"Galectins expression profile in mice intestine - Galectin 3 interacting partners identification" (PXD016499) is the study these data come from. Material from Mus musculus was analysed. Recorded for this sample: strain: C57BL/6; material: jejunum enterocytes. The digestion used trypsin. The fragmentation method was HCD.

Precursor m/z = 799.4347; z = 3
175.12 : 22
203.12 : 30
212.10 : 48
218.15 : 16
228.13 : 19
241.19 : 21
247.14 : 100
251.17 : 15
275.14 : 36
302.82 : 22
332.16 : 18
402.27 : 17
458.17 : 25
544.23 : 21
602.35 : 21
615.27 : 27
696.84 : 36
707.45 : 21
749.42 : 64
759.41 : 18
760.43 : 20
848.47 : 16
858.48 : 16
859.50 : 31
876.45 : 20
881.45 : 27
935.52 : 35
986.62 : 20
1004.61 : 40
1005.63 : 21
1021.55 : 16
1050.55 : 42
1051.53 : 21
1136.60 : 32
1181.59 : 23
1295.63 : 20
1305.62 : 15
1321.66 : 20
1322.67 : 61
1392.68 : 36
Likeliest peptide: (ac)-ILNKPVPSLPNMDSVFAEAIAK
Match probability: 70%
Also possible: -
Peak labels:
175.12 : 22 unassigned
203.12 : 30 unassigned
212.10 : 48 unassigned
218.15 : 16 y2
228.13 : 19 unassigned
241.19 : 21 a2
247.14 : 100 unassigned
251.17 : 15 b2-18
275.14 : 36 unassigned
302.82 : 22 unassigned
332.16 : 18 unassigned
402.27 : 17 y4
458.17 : 25 internal PNMD
544.23 : 21 unassigned
602.35 : 21 y6
615.27 : 27 unassigned
696.84 : 36 y13^2
707.45 : 21 b6
749.42 : 64 y7
759.41 : 18 unassigned
760.43 : 20 unassigned
848.47 : 16 y8
858.48 : 16 unassigned
859.50 : 31 unassigned
876.45 : 20 unassigned
881.45 : 27 unassigned
935.52 : 35 y9
986.62 : 20 b9-18
1004.61 : 40 b9
1005.63 : 21 unassigned
1021.55 : 16 unassigned
1050.55 : 42 y10
1051.53 : 21 unassigned
1136.60 : 32 unassigned
1181.59 : 23 y11
1295.63 : 20 y12
1305.62 : 15 unassigned
1321.66 : 20 unassigned
1322.67 : 61 unassigned
1392.68 : 36 y13